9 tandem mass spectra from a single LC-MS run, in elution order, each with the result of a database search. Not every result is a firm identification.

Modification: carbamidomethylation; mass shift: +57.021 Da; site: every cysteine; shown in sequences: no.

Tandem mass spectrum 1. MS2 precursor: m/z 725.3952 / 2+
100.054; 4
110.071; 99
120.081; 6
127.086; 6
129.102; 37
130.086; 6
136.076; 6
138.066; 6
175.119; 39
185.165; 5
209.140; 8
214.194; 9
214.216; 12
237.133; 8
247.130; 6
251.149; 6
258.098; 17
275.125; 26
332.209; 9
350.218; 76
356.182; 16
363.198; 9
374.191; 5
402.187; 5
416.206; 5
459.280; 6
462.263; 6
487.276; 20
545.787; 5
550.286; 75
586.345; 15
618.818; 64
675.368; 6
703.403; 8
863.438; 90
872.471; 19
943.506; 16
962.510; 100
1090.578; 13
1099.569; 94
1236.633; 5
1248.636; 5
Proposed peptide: VLHHVCQIVSTR picked at isotope +1
Posterior probability: 99%
Assigned peaks: {"immonium H": 110.071, "y1": 175.119, "a2": 185.165, "internal HV-CO": 209.140, "internal HV": 237.133, "internal HH-CO": 247.130, "internal LH": 251.149, "internal HH": 275.125, "b3-H2O": 332.209, "b3": 350.218, "y3": 363.198, "internal HHV": 374.191, "a4": 459.280, "y4": 462.263, "b4": 487.276, "y9++": 550.286, "b5": 586.345, "y10++": 618.818, "y11++": 675.368, "y6": 703.403, "y7": 863.438, "y8": 962.510, "y9": 1099.569, "y10": 1236.633}

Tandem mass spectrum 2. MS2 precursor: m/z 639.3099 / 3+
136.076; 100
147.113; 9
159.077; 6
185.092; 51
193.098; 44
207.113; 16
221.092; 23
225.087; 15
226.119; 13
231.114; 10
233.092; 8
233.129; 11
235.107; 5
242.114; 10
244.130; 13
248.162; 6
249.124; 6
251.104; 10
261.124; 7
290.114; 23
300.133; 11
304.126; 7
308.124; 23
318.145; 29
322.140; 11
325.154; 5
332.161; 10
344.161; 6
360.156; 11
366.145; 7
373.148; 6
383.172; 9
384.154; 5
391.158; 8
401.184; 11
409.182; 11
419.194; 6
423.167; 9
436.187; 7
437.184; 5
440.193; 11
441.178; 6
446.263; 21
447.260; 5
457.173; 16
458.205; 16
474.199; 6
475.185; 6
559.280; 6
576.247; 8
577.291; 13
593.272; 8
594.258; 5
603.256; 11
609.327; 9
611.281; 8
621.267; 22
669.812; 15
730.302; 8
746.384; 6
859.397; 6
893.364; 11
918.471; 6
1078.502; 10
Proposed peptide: GYDKLPYCTAHYPTTK picked at isotope +1
Posterior probability: 99%
Assigned peaks: {"immonium Y": 136.076, "y1": 147.113, "a2": 193.098, "b2": 221.092, "y2": 248.162, "a3": 308.124, "y4": 446.263, "y5": 609.327, "y11++": 669.812, "internal PYCTAH": 730.302, "y6": 746.384, "y8": 918.471, "y9": 1078.502}

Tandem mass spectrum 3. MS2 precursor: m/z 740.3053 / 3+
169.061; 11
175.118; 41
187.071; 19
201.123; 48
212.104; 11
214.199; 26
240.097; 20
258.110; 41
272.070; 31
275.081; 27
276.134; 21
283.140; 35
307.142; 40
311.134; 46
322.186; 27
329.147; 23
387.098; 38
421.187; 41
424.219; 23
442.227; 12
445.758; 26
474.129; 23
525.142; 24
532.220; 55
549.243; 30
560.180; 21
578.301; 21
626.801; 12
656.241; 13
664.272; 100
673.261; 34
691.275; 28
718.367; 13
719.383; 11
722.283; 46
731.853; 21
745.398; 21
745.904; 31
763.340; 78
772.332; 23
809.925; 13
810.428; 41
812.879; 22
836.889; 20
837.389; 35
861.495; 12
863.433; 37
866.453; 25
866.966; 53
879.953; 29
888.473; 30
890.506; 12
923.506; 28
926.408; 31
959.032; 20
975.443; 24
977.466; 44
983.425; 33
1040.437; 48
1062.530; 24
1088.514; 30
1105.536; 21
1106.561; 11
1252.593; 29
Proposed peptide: QCDSSIVCNNGGYVDQNCK picked at isotope +1
Posterior probability: 90%
Not ruled out: QCDSSIVCNN[+0.9840]GGYVDQNCK [5%]
Assigned peaks, assuming the first: {"b2-NH3": 272.070, "y2": 307.142, "b3-NH3": 387.098, "y3": 421.187, "b4-NH3": 474.129, "y4-NH3": 532.220, "y4": 549.243, "b5-H2O": 560.180, "y5": 664.272, "b6-H2O": 673.261, "b6": 691.275, "y6": 763.340, "b7-H2O": 772.332, "y7": 926.408, "y8": 983.425, "y9": 1040.437}

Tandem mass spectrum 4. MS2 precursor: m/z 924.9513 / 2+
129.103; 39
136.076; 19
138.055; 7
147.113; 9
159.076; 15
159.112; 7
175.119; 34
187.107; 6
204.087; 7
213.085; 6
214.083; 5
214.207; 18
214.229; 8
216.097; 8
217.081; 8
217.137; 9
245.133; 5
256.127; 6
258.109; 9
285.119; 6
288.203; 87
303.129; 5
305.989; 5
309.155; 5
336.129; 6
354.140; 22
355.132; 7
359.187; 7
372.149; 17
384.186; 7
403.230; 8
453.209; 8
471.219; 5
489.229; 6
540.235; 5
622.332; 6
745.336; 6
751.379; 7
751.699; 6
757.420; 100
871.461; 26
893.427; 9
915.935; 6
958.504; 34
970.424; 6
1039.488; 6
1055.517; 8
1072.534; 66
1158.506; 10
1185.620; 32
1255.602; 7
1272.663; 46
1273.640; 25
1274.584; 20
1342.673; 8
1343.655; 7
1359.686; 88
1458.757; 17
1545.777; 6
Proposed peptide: SAGSSVSSLNSNPGSLDLR picked at isotope +1
Posterior probability: 90%
Assigned peaks: {"b2": 159.076, "internal SV-CO": 159.112, "y1": 175.119, "internal SV": 187.107, "b3": 216.097, "b4-H2O": 285.119, "y2": 288.203, "b4": 303.129, "b5-H2O": 372.149, "y3": 403.230, "b6-H2O": 471.219, "b6": 489.229, "y7": 757.420, "y8": 871.461, "prec-NH3++": 915.935, "y9": 958.504, "y10-NH3": 1055.517, "y10": 1072.534, "y11": 1185.620, "y12": 1272.663, "y13": 1359.686, "y14": 1458.757, "y15": 1545.777}

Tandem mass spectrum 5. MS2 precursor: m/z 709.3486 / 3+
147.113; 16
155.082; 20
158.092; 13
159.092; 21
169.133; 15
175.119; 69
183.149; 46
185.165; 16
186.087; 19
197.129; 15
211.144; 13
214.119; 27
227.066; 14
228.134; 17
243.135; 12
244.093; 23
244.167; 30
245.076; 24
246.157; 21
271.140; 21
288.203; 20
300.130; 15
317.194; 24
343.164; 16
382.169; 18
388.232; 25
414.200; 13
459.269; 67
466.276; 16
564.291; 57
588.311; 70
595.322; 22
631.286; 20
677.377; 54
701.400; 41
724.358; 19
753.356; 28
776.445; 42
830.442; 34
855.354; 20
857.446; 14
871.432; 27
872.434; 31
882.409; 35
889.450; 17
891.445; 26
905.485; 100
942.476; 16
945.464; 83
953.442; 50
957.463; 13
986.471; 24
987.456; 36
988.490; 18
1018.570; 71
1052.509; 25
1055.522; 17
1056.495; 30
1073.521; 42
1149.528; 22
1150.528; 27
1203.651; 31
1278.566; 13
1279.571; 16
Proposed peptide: KTM[+15.9949]YNVEAVQDELEAAAAR picked at isotope +1
Posterior probability: 99%
Assigned peaks: {"y1-NH3": 158.092, "y1": 175.119, "internal AAA": 214.119, "y2": 246.157, "y3": 317.194, "internal NVE": 343.164, "y4": 388.232, "internal NVEA": 414.200, "y5": 459.269, "y6": 588.311, "y7": 701.400, "b6": 753.356, "y8": 830.442, "b7": 882.409, "b8-CH4SO": 889.450, "y9": 945.464, "b8": 953.442, "b9": 1052.509, "y10-H2O": 1055.522, "y10-NH3": 1056.495, "y10": 1073.521, "b11-NH3": 1278.566, "b11-NH3 M+1": 1279.571}

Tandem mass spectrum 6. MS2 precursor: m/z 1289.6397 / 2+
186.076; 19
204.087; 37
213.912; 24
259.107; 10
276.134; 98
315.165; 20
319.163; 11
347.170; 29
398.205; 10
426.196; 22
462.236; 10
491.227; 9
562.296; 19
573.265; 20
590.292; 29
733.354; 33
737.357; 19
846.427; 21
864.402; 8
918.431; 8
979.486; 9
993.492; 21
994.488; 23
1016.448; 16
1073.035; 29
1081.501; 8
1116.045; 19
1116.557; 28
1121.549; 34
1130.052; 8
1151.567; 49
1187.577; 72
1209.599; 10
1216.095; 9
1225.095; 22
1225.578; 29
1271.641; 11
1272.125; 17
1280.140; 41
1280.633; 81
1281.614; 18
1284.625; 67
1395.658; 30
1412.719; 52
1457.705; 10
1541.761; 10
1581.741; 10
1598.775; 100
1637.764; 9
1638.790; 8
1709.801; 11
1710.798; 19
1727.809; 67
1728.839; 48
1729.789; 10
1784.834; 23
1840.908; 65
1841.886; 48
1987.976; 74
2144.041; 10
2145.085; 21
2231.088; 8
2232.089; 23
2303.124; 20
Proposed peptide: FQASGVFLEGEKYQFLREEDGK picked at isotope +1
Posterior probability: 99%
Assigned peaks: {"b2-NH3": 259.107, "b2": 276.134, "internal GEK": 315.165, "y3": 319.163, "b3": 347.170, "b5": 491.227, "a6": 562.296, "b6-NH3": 573.265, "b6": 590.292, "y6": 733.354, "b7": 737.357, "y7": 846.427, "y14++": 864.402, "b9": 979.486, "y8": 993.492, "y16++": 994.488, "y19++": 1116.045, "y9": 1121.549, "b19++": 1130.052, "y20++": 1151.567, "b20++": 1187.577, "b21++": 1216.095, "prec-H2O++": 1280.140, "prec-NH3++": 1280.633, "y10": 1284.625, "y11": 1412.719, "y12": 1541.761, "y13-NH3": 1581.741, "y13": 1598.775, "y14-H2O": 1709.801, "y14-NH3": 1710.798, "y14": 1727.809, "y15": 1840.908, "y16": 1987.976, "y18": 2144.041, "y19": 2231.088, "y19 M+1": 2232.089}

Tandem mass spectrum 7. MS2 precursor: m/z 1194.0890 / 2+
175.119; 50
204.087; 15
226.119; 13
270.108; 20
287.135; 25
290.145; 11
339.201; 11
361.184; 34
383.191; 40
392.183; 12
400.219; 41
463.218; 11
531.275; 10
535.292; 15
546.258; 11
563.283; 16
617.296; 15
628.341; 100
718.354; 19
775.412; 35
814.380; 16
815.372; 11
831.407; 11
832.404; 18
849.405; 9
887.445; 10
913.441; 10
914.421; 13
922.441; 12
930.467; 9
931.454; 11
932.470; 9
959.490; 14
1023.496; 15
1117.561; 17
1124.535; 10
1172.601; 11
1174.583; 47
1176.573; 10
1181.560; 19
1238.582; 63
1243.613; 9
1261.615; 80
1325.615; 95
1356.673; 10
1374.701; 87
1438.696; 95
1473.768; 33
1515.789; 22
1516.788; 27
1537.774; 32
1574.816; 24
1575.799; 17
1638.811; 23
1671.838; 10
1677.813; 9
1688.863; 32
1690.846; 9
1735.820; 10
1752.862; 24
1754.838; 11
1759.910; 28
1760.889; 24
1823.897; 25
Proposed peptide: KDLWSNVVM[+15.9949]SGGSTMFPGIADR picked at isotope +3
Posterior probability: 60%
Not ruled out: KDLWSNVVMSGGSTM[+15.9949]FPGIADR picked at isotope +3 [25%]
Assigned peaks, assuming the first: {"y1": 175.119, "b2-H2O": 226.119, "y2": 290.145, "b3-H2O": 339.201, "y3": 361.184, "b11++": 617.296, "y6": 628.341, "y7": 775.412, "b10": 1176.573, "y17": 1754.838}

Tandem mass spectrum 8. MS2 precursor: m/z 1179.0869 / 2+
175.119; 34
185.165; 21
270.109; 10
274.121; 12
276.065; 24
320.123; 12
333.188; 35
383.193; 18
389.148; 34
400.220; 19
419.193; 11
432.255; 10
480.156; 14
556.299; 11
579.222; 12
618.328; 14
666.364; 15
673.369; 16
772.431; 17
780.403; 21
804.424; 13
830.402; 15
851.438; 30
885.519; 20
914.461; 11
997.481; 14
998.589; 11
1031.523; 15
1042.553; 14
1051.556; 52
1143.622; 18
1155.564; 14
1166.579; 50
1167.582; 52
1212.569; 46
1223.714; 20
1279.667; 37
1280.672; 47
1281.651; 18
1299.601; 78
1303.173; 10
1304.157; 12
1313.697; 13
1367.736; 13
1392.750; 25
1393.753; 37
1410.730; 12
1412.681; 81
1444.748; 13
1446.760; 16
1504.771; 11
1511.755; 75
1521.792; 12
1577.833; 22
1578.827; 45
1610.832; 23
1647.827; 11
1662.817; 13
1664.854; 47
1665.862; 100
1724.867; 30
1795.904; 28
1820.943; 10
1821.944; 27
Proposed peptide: ICDFGVSGQLIDSLANSFVGTR picked at isotope +1
Posterior probability: 95%
Assigned peaks: {"y1": 175.119, "b2": 274.121, "internal DFG": 320.123, "y3": 333.188, "b3": 389.148, "internal DFGV": 419.193, "y4": 432.255, "internal CDFG": 480.156, "y6": 666.364, "y7": 780.403, "y8": 851.438, "y10": 1051.556, "y11": 1166.579, "y11 M+1": 1167.582, "y12": 1279.667, "y12 M+1": 1280.672, "y13": 1392.750, "y13 M+1": 1393.753, "y15": 1577.833, "y15 M+1": 1578.827, "y16-NH3": 1647.827, "y16": 1664.854, "y16 M+1": 1665.862, "y18": 1820.943, "y18 M+1": 1821.944}

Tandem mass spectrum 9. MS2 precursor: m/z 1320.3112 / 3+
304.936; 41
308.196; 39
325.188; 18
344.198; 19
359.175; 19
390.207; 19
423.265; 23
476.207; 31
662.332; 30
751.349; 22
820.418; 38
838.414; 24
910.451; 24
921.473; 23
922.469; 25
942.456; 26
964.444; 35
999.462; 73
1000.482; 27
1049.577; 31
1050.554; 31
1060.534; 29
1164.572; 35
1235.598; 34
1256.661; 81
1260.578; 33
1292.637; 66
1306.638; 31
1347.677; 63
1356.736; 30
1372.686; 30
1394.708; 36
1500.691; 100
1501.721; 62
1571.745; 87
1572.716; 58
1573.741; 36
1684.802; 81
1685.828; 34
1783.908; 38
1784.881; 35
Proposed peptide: LMVQLSQSQDDEIGDGTTGVVVLAGALMEHAEQMLDR picked at isotope +2
Posterior probability: 55%
Assigned peaks: {"b3": 344.198, "internal MVQ": 359.175, "y5": 662.332, "y8": 999.462, "y24++": 1235.598, "y26-H2O++": 1347.677, "y13": 1500.691, "y14": 1571.745, "y15": 1684.802, "y16": 1783.908}

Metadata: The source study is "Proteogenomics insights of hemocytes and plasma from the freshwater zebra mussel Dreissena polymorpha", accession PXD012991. The specimen is from Dreissena polymorpha. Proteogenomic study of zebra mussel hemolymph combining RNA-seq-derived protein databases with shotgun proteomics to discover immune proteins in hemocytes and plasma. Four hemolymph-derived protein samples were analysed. Digestion of the proteins employed trypsin. Which instrument? Q Exactive.